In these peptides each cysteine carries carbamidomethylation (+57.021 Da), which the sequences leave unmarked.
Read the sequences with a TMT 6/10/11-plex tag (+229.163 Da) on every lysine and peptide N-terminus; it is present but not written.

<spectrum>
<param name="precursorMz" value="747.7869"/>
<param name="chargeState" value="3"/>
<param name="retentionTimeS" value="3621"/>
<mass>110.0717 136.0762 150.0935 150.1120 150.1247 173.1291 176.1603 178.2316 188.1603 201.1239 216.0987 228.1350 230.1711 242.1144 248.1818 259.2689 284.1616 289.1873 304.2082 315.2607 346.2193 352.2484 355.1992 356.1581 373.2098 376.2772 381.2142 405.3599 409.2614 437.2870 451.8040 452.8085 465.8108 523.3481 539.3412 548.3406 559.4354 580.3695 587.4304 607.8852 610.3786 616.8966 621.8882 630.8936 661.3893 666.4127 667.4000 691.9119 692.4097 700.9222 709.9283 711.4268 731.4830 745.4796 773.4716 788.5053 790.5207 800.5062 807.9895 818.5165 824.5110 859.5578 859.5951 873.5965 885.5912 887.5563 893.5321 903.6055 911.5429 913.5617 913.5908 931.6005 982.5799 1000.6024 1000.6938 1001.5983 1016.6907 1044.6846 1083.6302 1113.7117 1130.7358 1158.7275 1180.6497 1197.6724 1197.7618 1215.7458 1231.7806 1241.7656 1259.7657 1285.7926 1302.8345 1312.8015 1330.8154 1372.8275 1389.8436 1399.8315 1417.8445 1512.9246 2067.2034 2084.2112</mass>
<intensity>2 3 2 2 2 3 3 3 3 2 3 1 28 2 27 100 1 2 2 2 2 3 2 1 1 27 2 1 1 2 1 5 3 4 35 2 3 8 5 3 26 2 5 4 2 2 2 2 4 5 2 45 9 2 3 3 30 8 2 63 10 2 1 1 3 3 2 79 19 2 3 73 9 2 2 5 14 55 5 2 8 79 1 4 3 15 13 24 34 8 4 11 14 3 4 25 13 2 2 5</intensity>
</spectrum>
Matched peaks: 376.2772 y1 +K; 539.3412 y2 +Y; 610.3786 y3 +A; 711.4268 y4 +T; 824.5110 y5 +I; 911.5429 y6 +S; 982.5799 y7 +A; 1083.6302 y8 +T; 1197.6724 y9 +N; 587.4304 b1 +K; 731.4830 b3 +GS; 818.5165 b4 +S; 931.6005 b5 +I; 1044.6846 b6 +I; 1158.7275 b7 +N; 1259.7657 b8 +T; 1330.8154 b9 +A; 1417.8445 b10 +S; 893.5321 y6-H2O; 1180.6497 y9-NH3; 800.5062 b4-H2O; 913.5908 b5-H2O; 1241.7656 b8-H2O; 1312.8015 b9-H2O; 1399.8315 b10-H2O; 1512.9246 b11-H2O; 559.4354 a1; 790.5207 a4; 903.6055 a5; 1016.6907 a6; 1130.7358 a7; 1231.7806 a8; 1389.8436 a10; 173.1291 int. SI-CO; 201.1239 int. SI; 216.0987 int. NT; 228.1350 int. IN; 373.2098 int. TASI; 136.0762 imm. Y; 230.1711 whole tag
Top candidate: KGSSIINTASITAYK (0.99)
Mass error: +1.8 ppm; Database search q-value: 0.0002; Protein's organism: Bacillus subtilis

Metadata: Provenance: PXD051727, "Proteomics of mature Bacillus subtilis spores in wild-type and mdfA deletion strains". The sample under study is from Bacillus subtilis PY79. Sample conditions: strain: PY79; material: mature spores; extract: high pH reversed-phase peptide fraction; fraction: 8. The proteins had been digested by trypsin. Instrument for these spectra: Orbitrap Fusion.